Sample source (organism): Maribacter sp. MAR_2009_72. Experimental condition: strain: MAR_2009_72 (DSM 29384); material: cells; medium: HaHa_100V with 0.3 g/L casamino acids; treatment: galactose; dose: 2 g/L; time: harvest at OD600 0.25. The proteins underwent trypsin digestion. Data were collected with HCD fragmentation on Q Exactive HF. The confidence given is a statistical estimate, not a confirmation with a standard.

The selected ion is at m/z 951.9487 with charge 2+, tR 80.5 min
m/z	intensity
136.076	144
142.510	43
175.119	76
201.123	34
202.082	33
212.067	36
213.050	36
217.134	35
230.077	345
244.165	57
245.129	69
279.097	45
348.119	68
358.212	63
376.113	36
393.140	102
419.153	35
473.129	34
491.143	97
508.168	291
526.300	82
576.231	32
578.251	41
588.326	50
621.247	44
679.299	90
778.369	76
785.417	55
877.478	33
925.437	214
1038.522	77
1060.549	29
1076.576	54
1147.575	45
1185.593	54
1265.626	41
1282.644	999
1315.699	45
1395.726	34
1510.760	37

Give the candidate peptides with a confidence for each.
DNYDIPFIFVTSNSDR
Chance of being right: 0.99

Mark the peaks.
- y11, 1282.644
- b2, 230.077
- b4, 508.168
- y8, 925.437
- imm(Y), 136.076
- b3, 393.140
- b4-NH3, 491.143
- y6, 679.299
- y9, 1038.522
- y7, 778.369
- y1, 175.119
- PF internal, 245.129
- IPF internal, 358.212
- y10, 1185.593
- YD internal, 279.097
- b5, 621.247
- y5, 578.251
- y11-NH3, 1265.626
- y13, 1510.760
- b2-NH3, 213.050
- b2-H2O, 212.067
- b3-NH3, 376.113
- PF-CO internal, 217.134
- VT internal, 201.123
- y12, 1395.726
- a2, 202.082

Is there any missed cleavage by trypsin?
No missed sites.